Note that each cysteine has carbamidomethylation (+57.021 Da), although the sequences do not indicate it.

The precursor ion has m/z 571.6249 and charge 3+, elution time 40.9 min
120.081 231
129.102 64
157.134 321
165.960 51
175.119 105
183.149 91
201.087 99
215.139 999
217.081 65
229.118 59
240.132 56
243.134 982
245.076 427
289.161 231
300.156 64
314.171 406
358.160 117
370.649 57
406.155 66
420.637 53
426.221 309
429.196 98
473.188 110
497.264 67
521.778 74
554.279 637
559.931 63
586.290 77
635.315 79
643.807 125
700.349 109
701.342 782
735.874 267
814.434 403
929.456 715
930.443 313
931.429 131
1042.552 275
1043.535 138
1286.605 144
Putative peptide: LEAIDELDLFGAHGGR [99%]
Chemical formula: C75H117N21O25; Precursor error: -0.0 ppm; Intensity explained: 84%; Measured neutral mass: 1711.853 Da; Residues whose order the peaks leave open: L1-E2
Explained peaks: [(215.139, "a2"), (243.134, "b2"), (701.342, "y7"), (929.456, "y9"), (554.279, "y6"), (245.076, "internal DE"), (314.171, "b3"), (814.434, "y8"), (426.221, "y4"), (1042.552, "y10"), (735.874, "y14^2+"), (120.081, "F immonium"), (289.161, "y3"), (1286.605, "y12"), (643.807, "y12^2+"), (358.160, "internal IDE"), (473.188, "internal DELD"), (700.349, "y13^2+"), (175.119, "y1"), (201.087, "internal EA"), (429.196, "internal EAID"), (586.290, "y11^2+"), (521.778, "y10^2+"), (497.264, "y5"), (217.081, "internal DE-28"), (300.156, "internal AID"), (229.118, "internal ID")]

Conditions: The sample was prepared from Homo sapiens. Ions fragmented via HCD.